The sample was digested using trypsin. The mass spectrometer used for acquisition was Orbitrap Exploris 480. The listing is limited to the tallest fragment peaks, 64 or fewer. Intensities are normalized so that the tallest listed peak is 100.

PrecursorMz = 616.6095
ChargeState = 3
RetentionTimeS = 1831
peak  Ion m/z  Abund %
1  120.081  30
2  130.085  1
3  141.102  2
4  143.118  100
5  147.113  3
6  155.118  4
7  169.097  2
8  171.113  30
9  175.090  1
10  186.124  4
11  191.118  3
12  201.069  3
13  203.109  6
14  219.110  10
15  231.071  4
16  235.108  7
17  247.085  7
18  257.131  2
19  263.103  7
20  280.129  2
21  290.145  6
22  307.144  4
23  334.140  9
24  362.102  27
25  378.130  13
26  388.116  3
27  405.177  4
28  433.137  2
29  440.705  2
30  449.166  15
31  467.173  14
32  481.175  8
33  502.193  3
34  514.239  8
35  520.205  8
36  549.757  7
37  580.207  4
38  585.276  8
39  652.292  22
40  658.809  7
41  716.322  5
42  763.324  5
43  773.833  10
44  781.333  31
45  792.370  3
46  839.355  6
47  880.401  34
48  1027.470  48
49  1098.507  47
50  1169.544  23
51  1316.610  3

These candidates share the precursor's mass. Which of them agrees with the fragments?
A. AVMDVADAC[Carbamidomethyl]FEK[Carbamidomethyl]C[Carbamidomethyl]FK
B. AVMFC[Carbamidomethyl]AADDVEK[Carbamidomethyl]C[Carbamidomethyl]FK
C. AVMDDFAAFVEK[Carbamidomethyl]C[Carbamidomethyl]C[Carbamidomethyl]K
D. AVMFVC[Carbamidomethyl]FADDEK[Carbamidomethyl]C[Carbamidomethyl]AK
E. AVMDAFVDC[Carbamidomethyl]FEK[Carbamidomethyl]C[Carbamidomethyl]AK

Chosen: C (AVMDDFAAFVEK[Carbamidomethyl]C[Carbamidomethyl]C[Carbamidomethyl]K). The b and y ion matches total 5 for A, 4 for B, 19 for C, 4 for D and 5 for E.

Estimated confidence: strong, 90%
Peak labels: {"147.11": "y1", "307.14": "y2", "467.17": "y3", "652.29": "y4", "781.33": "y5", "880.40": "y6", "440.71": "y6^2", "1027.47": "y7", "514.24": "y7^2", "1098.51": "y8", "549.76": "y8^2", "1169.54": "y9", "585.28": "y9^2", "1316.61": "y10", "658.81": "y10^2", "716.32": "y11^2", "773.83": "y12^2", "839.36": "y13^2", "171.11": "b2", "130.09": "y1-NH3", "449.17": "y3-H2O", "763.32": "y5-H2O", "143.12": "a2", "235.11": "DF-CO internal", "263.10": "DF internal", "334.14": "DFA internal", "362.10": "MDD internal", "378.13": "DDF internal", "405.18": "DFAA internal", "120.08": "immonium F"}